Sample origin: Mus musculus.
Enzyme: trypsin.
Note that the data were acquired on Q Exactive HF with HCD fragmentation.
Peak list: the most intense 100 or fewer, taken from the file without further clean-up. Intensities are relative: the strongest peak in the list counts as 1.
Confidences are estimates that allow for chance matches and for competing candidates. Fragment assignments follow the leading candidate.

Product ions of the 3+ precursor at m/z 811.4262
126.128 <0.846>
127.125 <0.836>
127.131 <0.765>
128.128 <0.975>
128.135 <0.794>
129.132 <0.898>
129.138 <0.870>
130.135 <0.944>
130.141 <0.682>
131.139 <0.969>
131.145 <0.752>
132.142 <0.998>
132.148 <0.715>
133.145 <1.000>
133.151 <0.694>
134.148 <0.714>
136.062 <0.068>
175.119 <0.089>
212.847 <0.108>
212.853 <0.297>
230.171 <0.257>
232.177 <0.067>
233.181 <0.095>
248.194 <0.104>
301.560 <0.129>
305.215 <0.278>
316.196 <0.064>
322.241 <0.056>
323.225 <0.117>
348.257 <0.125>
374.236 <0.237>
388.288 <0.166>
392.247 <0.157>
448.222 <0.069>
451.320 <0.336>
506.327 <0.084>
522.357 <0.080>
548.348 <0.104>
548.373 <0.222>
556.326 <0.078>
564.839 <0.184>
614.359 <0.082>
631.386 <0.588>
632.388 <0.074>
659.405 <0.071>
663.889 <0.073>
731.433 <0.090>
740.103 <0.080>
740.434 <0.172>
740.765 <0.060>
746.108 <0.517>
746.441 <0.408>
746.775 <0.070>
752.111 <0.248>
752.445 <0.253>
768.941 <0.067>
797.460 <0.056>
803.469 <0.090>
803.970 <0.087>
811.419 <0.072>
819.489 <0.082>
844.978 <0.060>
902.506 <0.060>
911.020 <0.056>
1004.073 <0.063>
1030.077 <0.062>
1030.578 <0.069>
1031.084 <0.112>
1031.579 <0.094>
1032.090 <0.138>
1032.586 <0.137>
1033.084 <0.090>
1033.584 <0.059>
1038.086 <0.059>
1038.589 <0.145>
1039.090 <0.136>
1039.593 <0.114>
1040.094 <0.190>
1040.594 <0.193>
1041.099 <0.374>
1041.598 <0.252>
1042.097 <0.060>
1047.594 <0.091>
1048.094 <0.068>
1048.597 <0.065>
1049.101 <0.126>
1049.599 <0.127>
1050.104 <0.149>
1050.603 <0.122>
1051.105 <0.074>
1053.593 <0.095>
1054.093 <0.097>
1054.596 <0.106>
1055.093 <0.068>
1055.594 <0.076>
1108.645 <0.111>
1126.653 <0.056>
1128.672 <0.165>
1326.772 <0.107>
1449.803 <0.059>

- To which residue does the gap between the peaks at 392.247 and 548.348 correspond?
  The observed gap, 156.101, agrees with the residue mass of arginine (R), 156.101.

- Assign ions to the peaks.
  - y1, 451.320
- y2, 548.373
- y7, 1128.672
- y7++, 564.839
- y9, 1326.772
- y9++, 663.889
- b1, 392.247
- b2, 548.348
- y3-H2O, 659.405
- y7-NH3++, 556.326
- y12-H3PO4++, 803.469
- b3-H3PO4, 631.386
- b3-H3PO4++, 316.196
- b5-H3PO4++, 448.222
- whole tag, 305.215
- reporter, 126.128
- reporter, 127.125
- reporter, 127.131
- reporter, 128.128
- reporter, 128.135
- reporter, 129.132
- reporter, 129.138
- reporter, 130.135
- reporter, 130.141
- reporter, 131.139
- reporter, 131.145
- reporter, 132.142
- reporter, 132.148
- reporter, 133.145
- reporter, 133.151
- reporter, 134.148
- b3-H3PO4 isotope, 632.388
- y12-H3PO4++ isotope, 803.970

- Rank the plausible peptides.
  (+304.21)-SRT(+79.97)PS(+79.97)LPTPPTREPK(+304.21)
Estimated confidence: 98%